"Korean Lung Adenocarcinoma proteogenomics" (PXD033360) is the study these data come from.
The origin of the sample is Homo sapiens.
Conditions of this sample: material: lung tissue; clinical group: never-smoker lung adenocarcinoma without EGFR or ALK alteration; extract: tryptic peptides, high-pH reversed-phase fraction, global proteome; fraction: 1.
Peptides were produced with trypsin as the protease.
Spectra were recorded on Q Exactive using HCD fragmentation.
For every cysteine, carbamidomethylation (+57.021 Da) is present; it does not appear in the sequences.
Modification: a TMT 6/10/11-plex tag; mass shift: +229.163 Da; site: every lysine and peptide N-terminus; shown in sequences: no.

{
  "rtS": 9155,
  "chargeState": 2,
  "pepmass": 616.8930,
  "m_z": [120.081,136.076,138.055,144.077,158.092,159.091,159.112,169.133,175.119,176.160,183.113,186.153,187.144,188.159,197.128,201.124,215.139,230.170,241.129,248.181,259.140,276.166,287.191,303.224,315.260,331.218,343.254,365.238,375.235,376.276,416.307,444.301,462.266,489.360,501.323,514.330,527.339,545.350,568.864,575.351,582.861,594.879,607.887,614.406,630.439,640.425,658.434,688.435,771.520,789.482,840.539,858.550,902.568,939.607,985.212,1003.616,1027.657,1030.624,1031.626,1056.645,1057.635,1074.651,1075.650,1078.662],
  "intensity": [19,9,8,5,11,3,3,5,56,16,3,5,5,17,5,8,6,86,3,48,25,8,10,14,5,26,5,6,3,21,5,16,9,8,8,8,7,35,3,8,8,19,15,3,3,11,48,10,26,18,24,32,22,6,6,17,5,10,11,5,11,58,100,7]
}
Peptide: TLTLLSVTR (near certain)
Error: +0.9 ppm
Intensity explained: 54%
Observed mass: 1231.771 Da
Assigned peaks: whole tag (230.170), y1 (175.119), b4 (658.434), b3 (545.350), b6 (858.550), b5 (771.520), b1 (331.218), y2-NH3 (259.140), b6-H2O (840.539), y8 (902.568), y7 (789.482), b2 (444.301), prec-H2O²⁺ (607.887), a1 (303.224), y1-NH3 (158.092), b4-H2O (640.425), y6 (688.435), y4 (462.266), y5 (575.351), y2 (276.166), internal-LS (201.124), b3-H2O (527.339), internal-LT (215.139), b7-H2O (939.607), a2 (416.307), internal-LT-CO (187.144), internal-LT-H2O (197.128), y3 (375.235), a4 (630.439), internal-LS-H2O (183.113)